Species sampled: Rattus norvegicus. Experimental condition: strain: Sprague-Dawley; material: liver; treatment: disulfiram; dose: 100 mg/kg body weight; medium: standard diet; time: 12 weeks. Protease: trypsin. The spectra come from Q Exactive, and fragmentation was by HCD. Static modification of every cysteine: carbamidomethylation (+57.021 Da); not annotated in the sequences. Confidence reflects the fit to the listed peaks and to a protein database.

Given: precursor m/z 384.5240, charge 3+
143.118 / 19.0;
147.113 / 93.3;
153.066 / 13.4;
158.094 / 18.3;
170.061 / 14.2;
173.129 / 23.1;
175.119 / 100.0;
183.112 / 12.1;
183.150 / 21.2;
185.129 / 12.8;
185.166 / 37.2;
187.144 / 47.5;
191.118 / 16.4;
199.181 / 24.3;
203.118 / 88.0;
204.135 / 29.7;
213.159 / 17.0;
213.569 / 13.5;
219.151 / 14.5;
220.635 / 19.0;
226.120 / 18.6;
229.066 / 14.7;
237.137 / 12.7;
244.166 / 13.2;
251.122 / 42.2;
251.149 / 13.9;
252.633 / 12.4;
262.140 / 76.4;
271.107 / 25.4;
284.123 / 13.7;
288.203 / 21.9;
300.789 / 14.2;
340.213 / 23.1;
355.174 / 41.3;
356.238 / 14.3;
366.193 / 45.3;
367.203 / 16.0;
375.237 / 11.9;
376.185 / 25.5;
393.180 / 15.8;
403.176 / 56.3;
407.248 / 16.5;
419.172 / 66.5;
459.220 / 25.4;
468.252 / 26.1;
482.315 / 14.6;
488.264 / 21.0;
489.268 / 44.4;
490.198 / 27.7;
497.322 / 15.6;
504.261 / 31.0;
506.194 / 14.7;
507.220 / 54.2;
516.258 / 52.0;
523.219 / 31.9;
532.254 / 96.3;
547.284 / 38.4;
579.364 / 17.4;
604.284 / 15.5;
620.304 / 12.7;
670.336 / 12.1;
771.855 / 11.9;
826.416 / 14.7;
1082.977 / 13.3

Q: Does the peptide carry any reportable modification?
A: Yes (oxidation on M1).

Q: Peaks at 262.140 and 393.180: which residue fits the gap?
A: The residue mass of methionine (M) is 131.040, which matches the gap of 131.040.

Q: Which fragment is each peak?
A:
m/z 147.113: y1
m/z 262.140: y2
m/z 355.174: b3-CH4SO
m/z 367.203: y6(2+)
m/z 393.180: y3
m/z 419.172: b3
m/z 490.198: y4-NH3
m/z 504.261: a4
m/z 507.220: y4
m/z 532.254: b4
m/z 620.304: y5

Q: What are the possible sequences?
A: M(ox)RDILNMDK
Match confidence: 0.98